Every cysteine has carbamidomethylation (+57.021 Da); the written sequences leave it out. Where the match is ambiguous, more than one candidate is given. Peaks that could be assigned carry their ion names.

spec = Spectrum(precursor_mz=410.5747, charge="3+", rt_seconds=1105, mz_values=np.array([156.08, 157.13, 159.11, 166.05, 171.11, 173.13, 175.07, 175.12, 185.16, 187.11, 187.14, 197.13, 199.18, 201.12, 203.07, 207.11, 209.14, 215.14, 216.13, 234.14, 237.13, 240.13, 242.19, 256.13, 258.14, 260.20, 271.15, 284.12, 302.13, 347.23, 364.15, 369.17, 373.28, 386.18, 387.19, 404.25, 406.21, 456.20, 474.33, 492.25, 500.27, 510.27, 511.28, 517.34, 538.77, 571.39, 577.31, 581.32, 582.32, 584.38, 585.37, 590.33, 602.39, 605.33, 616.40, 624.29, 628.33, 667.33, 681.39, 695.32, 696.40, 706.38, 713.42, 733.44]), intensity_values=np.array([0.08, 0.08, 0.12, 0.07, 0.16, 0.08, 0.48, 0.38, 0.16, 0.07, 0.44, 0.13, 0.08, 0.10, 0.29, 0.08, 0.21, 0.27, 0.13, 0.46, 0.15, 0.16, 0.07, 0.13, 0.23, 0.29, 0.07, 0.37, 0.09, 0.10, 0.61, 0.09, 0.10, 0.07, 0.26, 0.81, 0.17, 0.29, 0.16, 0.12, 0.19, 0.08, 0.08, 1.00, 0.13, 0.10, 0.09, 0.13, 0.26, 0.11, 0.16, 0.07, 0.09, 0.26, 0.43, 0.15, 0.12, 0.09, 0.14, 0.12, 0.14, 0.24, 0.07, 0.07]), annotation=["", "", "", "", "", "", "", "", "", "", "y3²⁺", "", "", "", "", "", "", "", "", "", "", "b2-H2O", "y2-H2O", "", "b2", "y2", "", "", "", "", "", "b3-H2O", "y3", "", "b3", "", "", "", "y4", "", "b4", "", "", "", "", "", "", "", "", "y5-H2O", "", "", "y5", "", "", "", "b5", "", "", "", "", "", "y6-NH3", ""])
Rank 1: KEELQQTILK - 0.99
PTMs: none
Monoisotopic mass: 1228.7027 Da
Share of listed intensity explained: 19%
From protein: Thioredoxin H-type 1 (TRXh, C9DFC1)

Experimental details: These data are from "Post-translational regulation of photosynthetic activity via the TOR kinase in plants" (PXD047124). This sample is of Nicotiana benthamiana origin. Conditions of this sample: material: leaf. Proteins were subjected to digestion with trypsin. Spectra from Q Exactive, fragmentation method HCD.